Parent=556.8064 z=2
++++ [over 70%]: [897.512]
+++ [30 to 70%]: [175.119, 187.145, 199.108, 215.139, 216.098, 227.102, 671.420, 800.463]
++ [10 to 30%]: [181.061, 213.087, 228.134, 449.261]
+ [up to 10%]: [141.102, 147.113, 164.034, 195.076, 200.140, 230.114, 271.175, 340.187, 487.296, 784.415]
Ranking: {"SQPELAAQLR": 0.99}
Mods: none | Precursor mass error: -0.3 ppm | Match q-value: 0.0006 | Precursor neutral mass: 1111.598 Da | Residues the ladder does not order: S1-Q2, L5-A6, A7-L9
Fragment assignments:
- y1+, 175.119
- y4+, 487.296
- y6+, 671.420
- y7+, 800.463
- y8+, 897.512
- y8++, 449.261
- b2+, 216.098
- y2-NH3+, 271.175
- int PE-CO, 199.108
- int PE, 227.102
- int PEL, 340.187

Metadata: The sample comes from Equus caballus. The proteins underwent trypsin digestion. Fragmentation technique: HCD.